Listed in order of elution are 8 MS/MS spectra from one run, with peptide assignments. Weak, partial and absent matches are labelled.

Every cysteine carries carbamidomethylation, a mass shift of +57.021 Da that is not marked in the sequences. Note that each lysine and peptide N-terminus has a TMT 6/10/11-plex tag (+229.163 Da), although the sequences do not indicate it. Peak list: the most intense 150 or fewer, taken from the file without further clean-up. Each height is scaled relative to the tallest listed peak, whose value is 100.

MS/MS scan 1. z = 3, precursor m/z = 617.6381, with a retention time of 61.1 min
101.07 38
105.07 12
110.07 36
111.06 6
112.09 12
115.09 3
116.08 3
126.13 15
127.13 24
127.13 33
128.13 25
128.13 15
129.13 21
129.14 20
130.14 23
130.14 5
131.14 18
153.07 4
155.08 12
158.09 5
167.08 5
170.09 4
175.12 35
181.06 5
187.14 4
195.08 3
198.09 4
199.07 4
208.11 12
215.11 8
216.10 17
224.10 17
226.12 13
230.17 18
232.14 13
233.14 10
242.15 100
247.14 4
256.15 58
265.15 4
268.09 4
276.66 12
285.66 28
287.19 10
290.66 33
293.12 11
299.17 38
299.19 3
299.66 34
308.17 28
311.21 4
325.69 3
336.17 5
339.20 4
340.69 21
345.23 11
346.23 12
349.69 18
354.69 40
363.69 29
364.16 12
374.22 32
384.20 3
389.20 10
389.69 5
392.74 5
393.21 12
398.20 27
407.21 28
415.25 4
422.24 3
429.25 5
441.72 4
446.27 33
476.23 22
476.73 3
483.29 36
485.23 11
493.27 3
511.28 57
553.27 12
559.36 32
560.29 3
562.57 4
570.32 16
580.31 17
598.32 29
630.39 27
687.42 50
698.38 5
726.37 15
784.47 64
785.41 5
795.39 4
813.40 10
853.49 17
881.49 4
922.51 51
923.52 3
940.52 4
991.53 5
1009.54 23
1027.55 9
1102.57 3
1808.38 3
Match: GSHSQSSS(ph)PGALTLGR (75%); GSHSQSS(ph)SPGALTLGR (25%)
The site of the modification is ambiguous.
From protein: Synapsin-1 (Syn1, O88935)
Position in protein: 431-446
Annotation (top candidate): 175.12 y1; 232.14 y2; 345.23 y3; 446.27 y4; 559.36 y5; 630.39 y6; 687.42 y7; 784.47 y8; 392.74 y8^2; 287.19 b1; 374.22 b2; 511.28 b3; 256.15 b3^2; 598.32 b4; 299.66 b4^2; 726.37 b5; 363.69 b5^2; 813.40 b6; 407.21 b6^2; 158.09 y1-NH3; 215.11 y2-NH3; 429.25 y4-NH3; 853.49 y9-H3PO4; 940.52 y10-H3PO4; 1027.55 y11-H3PO4; 493.27 b3-H2O; 247.14 b3-H2O^2; 580.31 b4-H2O; 290.66 b4-H2O^2; 354.69 b5-H2O^2; 795.39 b6-H2O; 398.20 b6-H2O^2; 441.72 b7-H2O^2; 485.23 b8-H3PO4^2; 346.23 a2; 483.29 a3; 570.32 a4; 698.38 a5; 785.41 a6; 155.08 int(PG); 198.09 int(SQ-H2O); 216.10 int(SQ); 226.12 int(PGA); 242.15 int(GAL); 339.20 int(PGAL); 101.07 imm(Q); 110.07 imm(H); 112.09 imm(R-NH3); 230.17 tag ion; 126.13 tag reporter; 127.13 tag reporter; 127.13 tag reporter; 128.13 tag reporter; 128.13 tag reporter; 129.13 tag reporter; 129.14 tag reporter; 130.14 tag reporter; 130.14 tag reporter; 131.14 tag reporter

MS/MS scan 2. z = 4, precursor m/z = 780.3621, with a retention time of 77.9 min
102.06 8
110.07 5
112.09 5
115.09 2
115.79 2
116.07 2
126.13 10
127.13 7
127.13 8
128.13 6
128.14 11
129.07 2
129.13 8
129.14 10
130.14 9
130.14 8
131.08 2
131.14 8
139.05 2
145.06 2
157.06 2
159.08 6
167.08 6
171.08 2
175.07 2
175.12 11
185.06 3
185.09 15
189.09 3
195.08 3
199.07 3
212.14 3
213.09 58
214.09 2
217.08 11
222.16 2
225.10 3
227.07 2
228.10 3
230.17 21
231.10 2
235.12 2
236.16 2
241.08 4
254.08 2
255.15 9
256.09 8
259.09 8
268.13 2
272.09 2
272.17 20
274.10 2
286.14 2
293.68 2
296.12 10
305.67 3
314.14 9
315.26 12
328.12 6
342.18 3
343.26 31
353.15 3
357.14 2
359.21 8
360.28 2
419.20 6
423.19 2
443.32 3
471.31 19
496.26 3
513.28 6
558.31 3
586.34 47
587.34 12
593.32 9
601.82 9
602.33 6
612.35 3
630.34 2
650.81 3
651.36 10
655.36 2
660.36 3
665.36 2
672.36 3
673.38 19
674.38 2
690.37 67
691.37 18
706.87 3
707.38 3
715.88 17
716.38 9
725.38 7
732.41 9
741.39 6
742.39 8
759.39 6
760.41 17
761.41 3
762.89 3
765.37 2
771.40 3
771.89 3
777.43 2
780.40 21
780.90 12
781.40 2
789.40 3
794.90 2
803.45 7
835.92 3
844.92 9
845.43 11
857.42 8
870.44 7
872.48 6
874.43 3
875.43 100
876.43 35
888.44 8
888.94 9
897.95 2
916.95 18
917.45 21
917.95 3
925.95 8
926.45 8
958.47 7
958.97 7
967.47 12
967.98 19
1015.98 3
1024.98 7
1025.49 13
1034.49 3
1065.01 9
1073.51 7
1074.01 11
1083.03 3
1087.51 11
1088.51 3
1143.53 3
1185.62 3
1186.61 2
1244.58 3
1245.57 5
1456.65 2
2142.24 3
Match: LQDSSDPDTGSEEEVSSRLS(ph)PPHSPR (98%)
Formula: C122[13C]4H202N36[15N]O53P
Error: +3.3 ppm
From protein: Rho guanine nucleotide exchange factor 2 (Arhgef2, Q60875)
Position in protein: 936-961
Annotation: 175.12 y1; 272.17 y2; 359.21 y3; 496.26 y4; 593.32 y5; 690.37 y6; 650.81 y11^2; 343.26 b1; 471.31 b2; 586.34 b3; 673.38 b4; 760.41 b5; 875.43 b6; 1087.51 b8; 1245.57 b10; 255.15 y2-NH3; 342.18 y3-NH3; 672.36 y6-H2O; 759.39 y7-H3PO4; 872.48 y8-H3PO4; 558.31 y10-H3PO4^2; 601.82 y11-H3PO4^2; 651.36 y12-H3PO4^2; 715.88 y13-H3PO4^2; 844.92 y15-H3PO4^2; 888.44 y16-H3PO4^2; 916.95 y17-H3PO4^2; 967.47 y18-H3PO4^2; 1024.98 y19-H3PO4^2; 1073.51 y20-H3PO4^2; 655.36 b4-H2O; 742.39 b5-H2O; 857.42 b6-H2O; 315.26 a1; 443.32 a2; 732.41 a5; 131.08 int(TG-CO); 145.06 int(GS); 157.06 int(SS-H2O); 159.08 int(TG); 167.08 int(SP-H2O); 175.07 int(SS); 185.09 int(SP); 189.09 int(DT-CO); 199.07 int(DT-H2O); 213.09 int(DP); 217.08 int(DT); 225.10 int(HS); 231.10 int(EE-CO); 235.12 int(PH); 241.08 int(EE-H2O); 256.09 int(DTG-H2O); 259.09 int(EE); 274.10 int(DTG); 296.12 int(PDT-H2O); 314.14 int(PDT); 328.12 int(DPD); 419.20 int(PPHS); 102.06 imm(E); 110.07 imm(H); 112.09 imm(R-NH3); 230.17 tag ion; 126.13 tag reporter; 127.13 tag reporter; 127.13 tag reporter; 128.13 tag reporter; 128.14 tag reporter; 129.13 tag reporter; 129.14 tag reporter; 130.14 tag reporter; 130.14 tag reporter; 131.14 tag reporter; 214.09 int(DP) iso1; 587.34 b3 iso1; 602.33 y11-H3PO4^2 iso1; 674.38 b4 iso1; 691.37 y6 iso1; 716.38 y13-H3PO4^2 iso1; 761.41 b5 iso1; 845.43 y15-H3PO4^2 iso1; 876.43 b6 iso1; 888.94 y16-H3PO4^2 iso1; 917.45 y17-H3PO4^2 iso1; 917.95 y17-H3PO4^2 iso2; 967.98 y18-H3PO4^2 iso1; 1025.49 y19-H3PO4^2 iso1; 1074.01 y20-H3PO4^2 iso1; 1088.51 b8 iso1

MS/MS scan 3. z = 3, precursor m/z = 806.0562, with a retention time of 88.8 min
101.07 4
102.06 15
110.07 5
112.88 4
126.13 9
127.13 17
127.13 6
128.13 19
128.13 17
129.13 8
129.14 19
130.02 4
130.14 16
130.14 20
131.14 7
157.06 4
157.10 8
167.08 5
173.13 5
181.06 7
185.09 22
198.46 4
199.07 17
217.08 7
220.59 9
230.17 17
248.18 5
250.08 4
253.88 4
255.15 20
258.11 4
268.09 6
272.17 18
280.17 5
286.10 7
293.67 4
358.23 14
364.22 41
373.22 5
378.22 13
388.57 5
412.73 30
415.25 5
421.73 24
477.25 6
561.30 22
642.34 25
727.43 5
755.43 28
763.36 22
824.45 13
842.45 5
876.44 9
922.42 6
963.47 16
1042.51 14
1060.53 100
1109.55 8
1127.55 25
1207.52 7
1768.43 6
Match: QGT(ph)GSLSESSIPSISDTSTPR (60%); QGTGS(ph)LSESSIPSISDTSTPR (40%)
The site of the modification is ambiguous.
From protein: Voltage-dependent R-type calcium channel subunit alpha-1E (Cacna1e, Q61290)
Position in protein: 2093-2113
Annotation (top candidate): 272.17 y2; 373.22 y3; 561.30 y5; 763.36 y7; 876.44 y8; 963.47 y9; 1060.53 y10; 358.23 b1; 415.25 b2; 255.15 y2-NH3; 1042.51 y10-H2O; 642.34 b5-H3PO4; 755.43 b6-H3PO4; 842.45 b7-H3PO4; 922.42 b7-H2O; 157.10 int(PS-CO); 167.08 int(PS-H2O); 185.09 int(PS); 199.07 int(SE-H2O); 217.08 int(SE); 101.07 imm(Q); 102.06 imm(E); 230.17 tag ion; 126.13 tag reporter; 127.13 tag reporter; 127.13 tag reporter; 128.13 tag reporter; 128.13 tag reporter; 129.13 tag reporter; 129.14 tag reporter; 130.14 tag reporter; 130.14 tag reporter; 131.14 tag reporter

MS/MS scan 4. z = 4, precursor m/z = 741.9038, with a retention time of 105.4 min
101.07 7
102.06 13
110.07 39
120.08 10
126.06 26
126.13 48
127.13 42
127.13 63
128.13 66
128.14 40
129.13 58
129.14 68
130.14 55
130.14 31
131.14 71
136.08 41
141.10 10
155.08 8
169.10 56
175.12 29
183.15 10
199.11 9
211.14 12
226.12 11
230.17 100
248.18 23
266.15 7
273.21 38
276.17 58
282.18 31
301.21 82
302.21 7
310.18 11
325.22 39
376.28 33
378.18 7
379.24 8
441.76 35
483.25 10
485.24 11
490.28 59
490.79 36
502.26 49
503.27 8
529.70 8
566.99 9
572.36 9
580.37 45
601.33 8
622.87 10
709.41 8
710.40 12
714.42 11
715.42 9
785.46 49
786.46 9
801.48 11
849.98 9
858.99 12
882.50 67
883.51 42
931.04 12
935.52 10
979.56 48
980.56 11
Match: APLS(ph)PSLNSRPSPISATPPALVPETR (85%)
Formula: C125[13C]4H216N34[15N]O42P
Error: +6.0 ppm
From protein: F-box only protein 42 (Fbxo42, Q6PDJ6)
Position in protein: 362-387
Annotation: 175.12 y1; 276.17 y2; 502.26 y4; 601.33 y5; 714.42 y6; 785.46 y7; 882.50 y8; 441.76 y8^2; 979.56 y9; 490.28 y9^2; 301.21 b1; 485.24 y4-NH3; 580.37 b4-H3PO4; 273.21 a1; 141.10 int(PA-CO); 169.10 int(PA); 183.15 int(PL-CO); 199.11 int(TP); 211.14 int(PL); 266.15 int(PPA); 282.18 int(PAL); 379.24 int(PPAL); 102.06 imm(E); 230.17 tag ion; 126.13 tag reporter; 127.13 tag reporter; 127.13 tag reporter; 128.13 tag reporter; 128.14 tag reporter; 129.13 tag reporter; 129.14 tag reporter; 130.14 tag reporter; 130.14 tag reporter; 131.14 tag reporter; 302.21 b1 iso1; 490.79 y9^2 iso1; 503.27 y4 iso1; 715.42 y6 iso1; 786.46 y7 iso1; 883.51 y8 iso1; 980.56 y9 iso1

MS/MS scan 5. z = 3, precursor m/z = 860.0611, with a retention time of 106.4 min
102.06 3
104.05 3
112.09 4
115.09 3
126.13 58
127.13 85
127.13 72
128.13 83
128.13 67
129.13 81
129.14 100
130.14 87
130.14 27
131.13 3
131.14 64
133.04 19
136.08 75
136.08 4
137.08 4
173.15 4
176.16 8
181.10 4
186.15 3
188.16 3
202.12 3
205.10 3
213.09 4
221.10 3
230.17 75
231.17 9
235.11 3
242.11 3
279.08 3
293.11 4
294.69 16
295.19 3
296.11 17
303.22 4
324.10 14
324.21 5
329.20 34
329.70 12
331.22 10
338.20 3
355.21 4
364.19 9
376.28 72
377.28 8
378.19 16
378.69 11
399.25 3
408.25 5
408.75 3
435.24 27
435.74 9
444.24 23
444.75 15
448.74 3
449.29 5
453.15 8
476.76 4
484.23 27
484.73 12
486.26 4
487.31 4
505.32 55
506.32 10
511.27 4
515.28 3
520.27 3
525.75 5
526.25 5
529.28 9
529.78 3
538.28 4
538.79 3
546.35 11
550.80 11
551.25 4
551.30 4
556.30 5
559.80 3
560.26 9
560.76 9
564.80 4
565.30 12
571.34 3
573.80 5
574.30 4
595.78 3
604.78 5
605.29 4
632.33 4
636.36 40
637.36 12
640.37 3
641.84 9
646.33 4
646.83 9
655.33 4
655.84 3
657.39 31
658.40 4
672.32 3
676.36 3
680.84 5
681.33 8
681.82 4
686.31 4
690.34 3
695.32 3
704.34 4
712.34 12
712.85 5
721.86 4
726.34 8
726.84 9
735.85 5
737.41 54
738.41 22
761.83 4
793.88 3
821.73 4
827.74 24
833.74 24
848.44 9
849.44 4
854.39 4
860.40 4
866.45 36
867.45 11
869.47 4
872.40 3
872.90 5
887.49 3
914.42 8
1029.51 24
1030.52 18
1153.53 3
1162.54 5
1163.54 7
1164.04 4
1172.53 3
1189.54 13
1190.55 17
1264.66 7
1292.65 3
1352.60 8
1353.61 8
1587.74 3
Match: TTRS(ph)PDTSAYCYETMEK (99%)
Formula: C100[13C]8H171N24[15N]2O40PS2
Error: +3.1 ppm
From protein: Microtubule-associated protein 1B (Map1b, P14873)
Position in protein: 2027-2043
Annotation: 376.28 y1; 505.32 y2; 636.36 y3; 737.41 y4; 866.45 y5; 1029.51 y6; 1189.54 y7; 1352.60 y8; 331.22 b1; 294.69 b3^2; 378.19 b4^2; 484.23 b6^2; 695.32 b10^2; 487.31 y2-H2O; 848.44 y5-H2O; 571.34 b3-NH3; 657.39 b4-H3PO4; 329.20 b4-H3PO4^2; 869.47 b6-H3PO4; 435.24 b6-H3PO4^2; 525.75 b7-H2O^2; 529.28 b8-H3PO4^2; 564.80 b9-H3PO4^2; 604.78 b9-H2O^2; 646.33 b10-H3PO4^2; 686.31 b10-H2O^2; 726.34 b11-H3PO4^2; 872.40 b13-H3PO4^2; 303.22 a1; 213.09 int(PD); 235.11 int(AY); 293.11 int(YE); 296.11 int(YC-CO); 324.10 int(YC); 453.15 int(CYE); 102.06 imm(E); 104.05 imm(M); 112.09 imm(R-NH3); 133.04 imm(C(cam)); 136.08 imm(Y); 230.17 tag ion; 126.13 tag reporter; 127.13 tag reporter; 127.13 tag reporter; 128.13 tag reporter; 128.13 tag reporter; 129.13 tag reporter; 129.14 tag reporter; 130.14 tag reporter; 130.14 tag reporter; 131.13 tag reporter; 131.14 tag reporter; 137.08 imm(Y) iso1; 231.17 tag ion iso1; 295.19 b3^2 iso1; 329.70 b4-H3PO4^2 iso1; 377.28 y1 iso1; 378.69 b4^2 iso1; 435.74 b6-H3PO4^2 iso1; 484.73 b6^2 iso1; 506.32 y2 iso1; 526.25 b7-H2O^2 iso1; 529.78 b8-H3PO4^2 iso1; 605.29 b9-H2O^2 iso1; 637.36 y3 iso1; 658.40 b4-H3PO4 iso1; 726.84 b11-H3PO4^2 iso1; 738.41 y4 iso1; 849.44 y5-H2O iso1; 867.45 y5 iso1; 872.90 b13-H3PO4^2 iso1; 1030.52 y6 iso1; 1190.55 y7 iso1; 1353.61 y8 iso1

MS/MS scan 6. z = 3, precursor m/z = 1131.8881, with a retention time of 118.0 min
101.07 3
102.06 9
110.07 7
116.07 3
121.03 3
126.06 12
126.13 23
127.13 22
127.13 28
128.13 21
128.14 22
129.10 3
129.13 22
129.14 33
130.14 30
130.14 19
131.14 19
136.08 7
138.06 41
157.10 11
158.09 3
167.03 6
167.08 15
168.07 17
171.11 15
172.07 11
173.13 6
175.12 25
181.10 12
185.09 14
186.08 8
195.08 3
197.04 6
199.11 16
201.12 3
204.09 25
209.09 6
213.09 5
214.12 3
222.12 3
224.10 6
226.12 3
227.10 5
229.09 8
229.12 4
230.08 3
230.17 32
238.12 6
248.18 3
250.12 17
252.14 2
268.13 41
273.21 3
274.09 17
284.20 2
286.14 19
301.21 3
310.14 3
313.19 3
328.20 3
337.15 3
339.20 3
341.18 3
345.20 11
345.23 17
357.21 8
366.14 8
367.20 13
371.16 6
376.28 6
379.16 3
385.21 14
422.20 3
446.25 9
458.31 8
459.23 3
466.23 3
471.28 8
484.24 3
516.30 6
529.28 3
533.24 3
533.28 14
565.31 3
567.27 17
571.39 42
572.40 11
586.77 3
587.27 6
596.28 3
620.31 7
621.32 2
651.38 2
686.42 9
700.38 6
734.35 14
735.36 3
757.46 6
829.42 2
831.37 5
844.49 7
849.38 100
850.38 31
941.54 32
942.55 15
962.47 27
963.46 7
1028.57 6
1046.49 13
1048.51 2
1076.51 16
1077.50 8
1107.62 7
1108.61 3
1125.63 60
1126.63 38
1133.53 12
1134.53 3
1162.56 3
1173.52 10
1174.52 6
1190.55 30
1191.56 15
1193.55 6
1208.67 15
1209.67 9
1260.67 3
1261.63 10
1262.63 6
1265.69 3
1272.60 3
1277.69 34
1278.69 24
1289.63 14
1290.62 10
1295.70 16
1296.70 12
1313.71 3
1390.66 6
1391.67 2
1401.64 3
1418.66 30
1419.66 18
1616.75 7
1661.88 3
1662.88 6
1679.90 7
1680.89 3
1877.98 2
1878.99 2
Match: DTSSNDINGGVEPTPSTVST(ph)PSPSADLLGLR (95%)
Formula: C136[13C]4H231N37[15N]O57P
Error: +7.0 ppm
From protein: AP-2 complex subunit alpha-1 (Ap2a1, P17426)
Position in protein: 634-664
Annotation: 175.12 y1; 345.23 y3; 458.31 y4; 571.39 y5; 686.42 y6; 757.46 y7; 844.49 y8; 941.54 y9; 471.28 y9^2; 1028.57 y10; 1125.63 y11; 345.20 b1; 446.25 b2; 533.28 b3; 620.31 b4; 734.35 b5; 849.38 b6; 962.47 b7; 1076.51 b8; 1133.53 b9; 1190.55 b10; 1289.63 b11; 1418.66 b12; 1616.75 b14; 158.09 y1-NH3; 328.20 y3-NH3; 1107.62 y11-H2O; 1208.67 y12-H3PO4; 1295.70 y13-H3PO4; 1679.90 y17-H3PO4; 831.37 b6-H2O; 1173.52 b10-NH3; 1272.60 b11-NH3; 1401.64 b12-NH3; 1048.51 a8; 1162.56 a10; 1261.63 a11; 129.10 int(GV-CO); 157.10 int(GV); 167.08 int(PS-H2O); 171.11 int(LG); 172.07 int(NG); 173.13 int(TV-CO); 181.10 int(PT-H2O); 185.09 int(PS); 199.11 int(PT); 201.12 int(TV); 209.09 int(EP-H2O); 214.12 int(GGV); 227.10 int(EP); 229.09 int(NGG); 229.12 int(DI); 230.08 int(ND); 268.13 int(GVE-H2O); 284.20 int(LLG); 286.14 int(GVE); 371.16 int(PSAD); 385.21 int(PSTV); 484.24 int(PTPST); 102.06 imm(E); 230.17 tag ion; 126.13 tag reporter; 127.13 tag reporter; 127.13 tag reporter; 128.13 tag reporter; 128.14 tag reporter; 129.13 tag reporter; 129.14 tag reporter; 130.14 tag reporter; 130.14 tag reporter; 131.14 tag reporter; 572.40 y5 iso1; 621.32 b4 iso1; 735.36 b5 iso1; 850.38 b6 iso1; 942.55 y9 iso1; 963.46 b7 iso1; 1108.61 y11-H2O iso1; 1126.63 y11 iso1; 1134.53 b9 iso1; 1174.52 b10-NH3 iso1; 1191.56 b10 iso1; 1209.67 y12-H3PO4 iso1; 1262.63 a11 iso1; 1290.62 b11 iso1; 1296.70 y13-H3PO4 iso1; 1419.66 b12 iso1

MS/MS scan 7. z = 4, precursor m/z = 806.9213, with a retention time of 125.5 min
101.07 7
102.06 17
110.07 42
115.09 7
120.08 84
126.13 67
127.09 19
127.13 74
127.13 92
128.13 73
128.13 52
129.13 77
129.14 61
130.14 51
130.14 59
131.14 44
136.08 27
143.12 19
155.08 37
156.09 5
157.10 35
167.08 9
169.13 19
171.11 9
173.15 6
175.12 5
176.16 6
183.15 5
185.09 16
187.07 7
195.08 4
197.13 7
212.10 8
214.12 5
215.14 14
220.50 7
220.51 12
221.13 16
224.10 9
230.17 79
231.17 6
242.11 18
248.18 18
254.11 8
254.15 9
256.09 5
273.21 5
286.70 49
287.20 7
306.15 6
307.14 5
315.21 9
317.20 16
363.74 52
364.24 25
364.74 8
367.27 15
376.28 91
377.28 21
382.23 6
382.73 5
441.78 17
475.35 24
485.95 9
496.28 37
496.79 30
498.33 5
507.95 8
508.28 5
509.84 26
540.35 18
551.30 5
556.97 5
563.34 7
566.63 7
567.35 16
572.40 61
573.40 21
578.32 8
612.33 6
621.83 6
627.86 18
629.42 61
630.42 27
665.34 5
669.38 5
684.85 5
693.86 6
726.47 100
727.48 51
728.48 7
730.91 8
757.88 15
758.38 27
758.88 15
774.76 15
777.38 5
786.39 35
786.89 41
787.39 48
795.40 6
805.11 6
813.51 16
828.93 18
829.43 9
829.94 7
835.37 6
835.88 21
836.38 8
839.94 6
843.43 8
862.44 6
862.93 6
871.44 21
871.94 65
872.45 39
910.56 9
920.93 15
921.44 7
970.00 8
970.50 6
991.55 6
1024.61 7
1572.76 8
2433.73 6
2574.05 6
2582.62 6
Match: GPRPGS(ph)LDYSSGEGLGLTFGGPSPGPVK (99%)
Formula: C135[13C]8H225N34[15N]2O46P
Error: +7.5 ppm
From protein: SH3 and multiple ankyrin repeat domains protein 3 (Shank3, Q4ACU6)
Position in protein: 990-1017
Annotation: 376.28 y1; 475.35 y2; 572.40 y3; 286.70 y3^2; 629.42 y4; 315.21 y4^2; 726.47 y5; 363.74 y5^2; 813.51 y6; 910.56 y7; 1024.61 y9; 540.35 b3; 835.37 b14^2; 627.86 y11-H2O^2; 382.23 b6-H3PO4^2; 991.55 b8-H3PO4; 496.28 b8-H3PO4^2; 757.88 b13-H3PO4^2; 786.39 b14-H3PO4^2; 871.44 b16-H3PO4^2; 127.09 int(PG-CO); 143.12 int(GL-CO); 155.08 int(PG); 157.10 int(PS-CO); 167.08 int(PS-H2O); 169.13 int(PV-CO); 171.11 int(GL); 185.09 int(PS); 187.07 int(GE); 197.13 int(PV); 212.10 int(GGP); 215.14 int(LT); 224.10 int(GPS-H2O); 242.11 int(GPS); 254.15 int(GPV); 306.15 int(TFG); 102.06 imm(E); 120.08 imm(F); 136.08 imm(Y); 230.17 tag ion; 126.13 tag reporter; 127.13 tag reporter; 127.13 tag reporter; 128.13 tag reporter; 128.13 tag reporter; 129.13 tag reporter; 129.14 tag reporter; 130.14 tag reporter; 130.14 tag reporter; 131.14 tag reporter; 156.09 int(PG) iso1; 231.17 tag ion iso1; 287.20 y3^2 iso1; 364.24 y5^2 iso1; 364.74 y5^2 iso2; 377.28 y1 iso1; 382.73 b6-H3PO4^2 iso1; 496.79 b8-H3PO4^2 iso1; 573.40 y3 iso1; 630.42 y4 iso1; 727.48 y5 iso1; 728.48 y5 iso2; 758.38 b13-H3PO4^2 iso1; 758.88 b13-H3PO4^2 iso2; 786.89 b14-H3PO4^2 iso1; 787.39 b14-H3PO4^2 iso2

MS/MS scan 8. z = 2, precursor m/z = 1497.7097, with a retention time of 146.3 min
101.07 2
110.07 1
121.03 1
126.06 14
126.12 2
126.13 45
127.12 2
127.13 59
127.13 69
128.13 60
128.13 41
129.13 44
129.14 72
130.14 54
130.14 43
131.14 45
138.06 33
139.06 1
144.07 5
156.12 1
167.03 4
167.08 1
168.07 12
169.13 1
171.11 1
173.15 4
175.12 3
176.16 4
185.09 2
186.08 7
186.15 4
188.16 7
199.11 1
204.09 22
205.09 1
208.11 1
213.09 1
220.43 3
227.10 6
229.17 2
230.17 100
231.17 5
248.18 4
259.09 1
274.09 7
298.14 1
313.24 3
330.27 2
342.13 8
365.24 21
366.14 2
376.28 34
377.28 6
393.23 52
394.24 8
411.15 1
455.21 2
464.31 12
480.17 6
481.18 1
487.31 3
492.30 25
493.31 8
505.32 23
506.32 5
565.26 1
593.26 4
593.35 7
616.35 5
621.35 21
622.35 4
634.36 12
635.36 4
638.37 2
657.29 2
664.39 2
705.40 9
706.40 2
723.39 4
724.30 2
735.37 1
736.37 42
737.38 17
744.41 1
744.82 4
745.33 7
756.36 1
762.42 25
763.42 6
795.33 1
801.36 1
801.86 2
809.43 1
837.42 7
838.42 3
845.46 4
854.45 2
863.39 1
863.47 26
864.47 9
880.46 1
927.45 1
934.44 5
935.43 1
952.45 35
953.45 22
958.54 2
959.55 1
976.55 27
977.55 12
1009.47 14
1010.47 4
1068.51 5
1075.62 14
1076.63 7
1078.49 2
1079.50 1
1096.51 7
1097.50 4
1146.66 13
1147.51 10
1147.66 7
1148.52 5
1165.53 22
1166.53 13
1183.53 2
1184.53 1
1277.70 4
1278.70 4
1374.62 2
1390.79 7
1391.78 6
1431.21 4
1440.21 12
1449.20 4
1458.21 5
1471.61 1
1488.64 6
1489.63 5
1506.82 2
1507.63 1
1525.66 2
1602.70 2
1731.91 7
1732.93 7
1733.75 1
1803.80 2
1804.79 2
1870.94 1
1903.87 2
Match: YVEDTDGSS(ph)PEDLMAVLTGAEEK (98%)
Formula: C119[13C]8H203N26[15N]2O50PS
Error: +5.9 ppm
From protein: Reticulon-3 (Rtn3, Q9ES97)
Position in protein: 589-611
Annotation: 376.28 y1; 505.32 y2; 634.36 y3; 705.40 y4; 762.42 y5; 863.47 y6; 976.55 y7; 1075.62 y8; 1146.66 y9; 1277.70 y10; 1390.79 y11; 1731.91 y14; 393.23 b1; 492.30 b2; 621.35 b3; 736.37 b4; 837.42 b5; 952.45 b6; 1009.47 b7; 1096.51 b8; 487.31 y2-H2O; 616.35 y3-H2O; 744.41 y5-H2O; 845.46 y6-H2O; 958.54 y7-H2O; 934.44 b6-H2O; 1078.49 b8-H2O; 1165.53 b9-H3PO4; 365.24 a1; 464.31 a2; 593.35 a3; 809.43 a5; 1068.51 a8; 171.11 int(AV); 199.11 int(PE-CO); 227.10 int(PE); 259.09 int(EE); 342.13 int(PED); 455.21 int(PEDL); 657.29 int(PEDLMA); 230.17 tag ion; 126.12 tag reporter; 126.13 tag reporter; 127.12 tag reporter; 127.13 tag reporter; 127.13 tag reporter; 128.13 tag reporter; 128.13 tag reporter; 129.13 tag reporter; 129.14 tag reporter; 130.14 tag reporter; 130.14 tag reporter; 131.14 tag reporter; 231.17 tag ion iso1; 377.28 y1 iso1; 394.24 b1 iso1; 493.31 b2 iso1; 506.32 y2 iso1; 622.35 b3 iso1; 635.36 y3 iso1; 706.40 y4 iso1; 737.38 b4 iso1; 763.42 y5 iso1; 838.42 b5 iso1; 864.47 y6 iso1; 953.45 b6 iso1; 959.55 y7-H2O iso1; 977.55 y7 iso1; 1010.47 b7 iso1; 1076.63 y8 iso1; 1079.50 b8-H2O iso1; 1097.50 b8 iso1; 1147.66 y9 iso1; 1166.53 b9-H3PO4 iso1; 1278.70 y10 iso1; 1391.78 y11 iso1

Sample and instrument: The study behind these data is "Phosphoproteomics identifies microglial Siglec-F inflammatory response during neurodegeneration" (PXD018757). The sample material stems from Mus musculus. Conditions of this sample: method: TMT labelled, phosphopeptide enrichment, LC-MS/MS. Proteolysis: trypsin. Peptides were fragmented with HCD.